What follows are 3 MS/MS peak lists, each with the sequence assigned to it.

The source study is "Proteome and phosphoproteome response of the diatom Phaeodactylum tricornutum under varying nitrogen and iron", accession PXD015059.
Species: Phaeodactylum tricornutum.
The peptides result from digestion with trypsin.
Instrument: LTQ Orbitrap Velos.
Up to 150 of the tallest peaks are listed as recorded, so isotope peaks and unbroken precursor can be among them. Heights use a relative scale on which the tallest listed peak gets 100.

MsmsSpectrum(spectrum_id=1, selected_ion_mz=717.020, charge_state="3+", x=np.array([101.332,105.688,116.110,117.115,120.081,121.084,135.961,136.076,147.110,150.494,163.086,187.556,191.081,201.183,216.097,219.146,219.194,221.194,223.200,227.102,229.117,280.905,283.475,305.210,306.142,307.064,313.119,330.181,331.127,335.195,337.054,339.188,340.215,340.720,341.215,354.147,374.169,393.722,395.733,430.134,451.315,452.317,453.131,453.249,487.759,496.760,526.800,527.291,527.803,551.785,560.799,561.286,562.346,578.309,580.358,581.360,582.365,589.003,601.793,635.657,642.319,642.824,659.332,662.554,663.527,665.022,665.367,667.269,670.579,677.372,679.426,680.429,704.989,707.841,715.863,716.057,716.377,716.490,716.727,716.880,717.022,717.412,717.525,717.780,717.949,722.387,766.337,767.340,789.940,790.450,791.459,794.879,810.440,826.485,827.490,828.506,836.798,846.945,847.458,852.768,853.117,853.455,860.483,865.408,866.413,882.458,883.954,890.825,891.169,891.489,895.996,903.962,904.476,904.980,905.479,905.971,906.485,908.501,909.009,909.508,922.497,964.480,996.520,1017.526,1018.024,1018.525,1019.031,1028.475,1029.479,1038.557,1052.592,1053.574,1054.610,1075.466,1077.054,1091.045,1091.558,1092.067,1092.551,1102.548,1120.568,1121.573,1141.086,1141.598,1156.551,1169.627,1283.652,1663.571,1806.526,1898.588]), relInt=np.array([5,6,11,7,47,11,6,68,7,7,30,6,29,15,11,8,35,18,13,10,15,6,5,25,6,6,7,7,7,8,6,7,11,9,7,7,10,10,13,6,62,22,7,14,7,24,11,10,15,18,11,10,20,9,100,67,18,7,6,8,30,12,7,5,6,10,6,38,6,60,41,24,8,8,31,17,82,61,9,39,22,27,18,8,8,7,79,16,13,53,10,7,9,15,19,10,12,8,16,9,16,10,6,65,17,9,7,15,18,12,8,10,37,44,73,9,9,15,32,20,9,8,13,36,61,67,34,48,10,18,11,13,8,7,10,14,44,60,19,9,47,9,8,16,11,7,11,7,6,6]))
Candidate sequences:
  (itraq8)-ADSVIDSQYVVDM(ox)ETR at M+1 | almost certain
Peak assignments:
116.110  reporter
117.115  reporter
136.076  imm(Y)
305.210  cleaved tag
578.309  b3+
667.269  y5+
677.372  b4+
766.337  y6+
767.340  y6+ isotope
790.450  b5+
791.459  b5+ isotope
865.408  y7+
866.413  y7+ isotope
905.479  b6+
906.485  b6+ isotope
1028.475  y8+
1029.479  y8+ isotope
1102.548  b8-H2O+
1120.568  b8+
1121.573  b8+ isotope
1156.551  y9+
1283.652  b9+

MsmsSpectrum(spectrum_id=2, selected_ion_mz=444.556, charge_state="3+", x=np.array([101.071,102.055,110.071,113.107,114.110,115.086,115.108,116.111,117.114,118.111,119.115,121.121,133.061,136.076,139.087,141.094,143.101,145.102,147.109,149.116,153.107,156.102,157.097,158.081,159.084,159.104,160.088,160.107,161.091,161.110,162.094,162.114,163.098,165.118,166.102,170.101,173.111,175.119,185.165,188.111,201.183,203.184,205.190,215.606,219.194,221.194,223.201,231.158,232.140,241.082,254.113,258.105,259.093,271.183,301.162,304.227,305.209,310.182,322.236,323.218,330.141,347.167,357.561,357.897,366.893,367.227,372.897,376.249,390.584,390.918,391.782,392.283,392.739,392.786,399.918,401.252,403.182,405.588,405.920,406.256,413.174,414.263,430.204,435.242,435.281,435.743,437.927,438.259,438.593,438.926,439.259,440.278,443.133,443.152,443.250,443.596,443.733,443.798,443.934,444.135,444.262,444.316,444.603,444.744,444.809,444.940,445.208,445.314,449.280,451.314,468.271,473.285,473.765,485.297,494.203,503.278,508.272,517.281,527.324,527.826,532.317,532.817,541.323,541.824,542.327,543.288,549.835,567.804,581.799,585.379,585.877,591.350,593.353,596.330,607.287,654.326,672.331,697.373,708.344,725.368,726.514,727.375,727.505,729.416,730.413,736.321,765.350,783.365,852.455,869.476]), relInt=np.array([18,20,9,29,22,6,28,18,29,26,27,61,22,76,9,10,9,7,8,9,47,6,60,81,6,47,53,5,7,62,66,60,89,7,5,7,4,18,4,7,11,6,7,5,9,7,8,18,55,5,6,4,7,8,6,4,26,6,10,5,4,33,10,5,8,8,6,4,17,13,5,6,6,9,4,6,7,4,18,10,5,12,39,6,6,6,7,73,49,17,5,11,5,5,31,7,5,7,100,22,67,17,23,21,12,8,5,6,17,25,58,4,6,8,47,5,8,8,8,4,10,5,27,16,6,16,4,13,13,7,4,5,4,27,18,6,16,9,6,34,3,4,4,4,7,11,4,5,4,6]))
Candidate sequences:
  (itraq8)-YQEIM(ox)N(deam)GR | almost certain
Peak assignments:
101.071  imm(Q)
102.055  imm(E)
113.107  reporter
114.110  reporter
115.108  reporter
116.111  reporter
117.114  reporter
118.111  reporter
119.115  reporter
121.121  reporter
136.076  imm(Y)
175.119  y1+
232.140  y2+
330.141  y3-NH3+
347.167  y3+
430.204  y4-CH4SO+
440.278  a1+
468.271  b1+
494.203  y4+
543.288  y5-CH4SO+
596.330  b2+
607.287  y5+
672.331  y6-CH4SO+
697.373  a3+
708.344  b3-NH3+
725.368  b3+
736.321  y6+

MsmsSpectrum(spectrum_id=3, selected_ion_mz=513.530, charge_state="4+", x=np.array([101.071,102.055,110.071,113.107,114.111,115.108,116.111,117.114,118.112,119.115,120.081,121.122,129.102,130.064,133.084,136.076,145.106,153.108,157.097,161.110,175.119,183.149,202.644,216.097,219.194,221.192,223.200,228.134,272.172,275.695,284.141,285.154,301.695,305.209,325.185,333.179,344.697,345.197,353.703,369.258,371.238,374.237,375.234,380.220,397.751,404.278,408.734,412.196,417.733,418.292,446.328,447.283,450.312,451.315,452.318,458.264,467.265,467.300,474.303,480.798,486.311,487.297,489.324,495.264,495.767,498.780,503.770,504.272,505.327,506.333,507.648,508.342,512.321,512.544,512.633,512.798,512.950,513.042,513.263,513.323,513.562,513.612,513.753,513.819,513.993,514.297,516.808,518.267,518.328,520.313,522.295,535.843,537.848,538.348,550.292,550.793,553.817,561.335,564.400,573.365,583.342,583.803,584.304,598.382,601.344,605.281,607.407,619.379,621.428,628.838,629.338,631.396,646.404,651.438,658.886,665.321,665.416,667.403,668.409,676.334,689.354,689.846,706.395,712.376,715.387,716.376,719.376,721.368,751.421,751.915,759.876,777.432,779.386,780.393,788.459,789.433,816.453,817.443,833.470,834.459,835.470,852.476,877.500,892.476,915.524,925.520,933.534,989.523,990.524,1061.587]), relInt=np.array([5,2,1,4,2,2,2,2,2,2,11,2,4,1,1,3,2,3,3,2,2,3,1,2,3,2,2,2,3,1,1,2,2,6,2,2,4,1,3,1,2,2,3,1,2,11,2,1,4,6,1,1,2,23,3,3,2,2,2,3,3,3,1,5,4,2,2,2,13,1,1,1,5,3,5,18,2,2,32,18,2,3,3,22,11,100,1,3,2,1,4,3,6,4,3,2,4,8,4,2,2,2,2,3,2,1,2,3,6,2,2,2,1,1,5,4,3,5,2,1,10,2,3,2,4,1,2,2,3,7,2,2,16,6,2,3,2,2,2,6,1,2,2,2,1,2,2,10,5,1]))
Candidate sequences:
  (itraq8)-VTNSAGVQPLNFM(ox)VPR at M+1 | highly likely
Peak assignments:
101.071  imm(Q)
113.107  reporter
114.111  reporter
115.108  reporter
116.111  reporter
117.114  reporter
118.112  reporter
119.115  reporter
121.122  reporter
175.119  y1+
216.097  internal SAG
228.134  internal AGV
272.172  y2+
285.154  internal GVQ
325.185  internal VQP
333.179  y5++
371.238  y3+
404.278  b1+
495.264  y8++
495.767  y8++ isotope
505.327  b2+
506.333  b2+ isotope
518.267  y4+
601.344  y5-CH4SO+
619.379  b3+
628.838  y11-NH3++
629.338  y11-NH3++ isotope
706.395  b4+
715.387  y6-CH4SO+
716.376  y13++
777.432  b5+
779.386  y6+
780.393  y6+ isotope
816.453  b6-H2O+
817.443  b6-NH3+
834.459  b6+
835.470  b6+ isotope
892.476  y7+
915.524  b7-H2O+
925.520  y8-CH4SO+
933.534  b7+
989.523  y8+
990.524  y8+ isotope
1061.587  b8+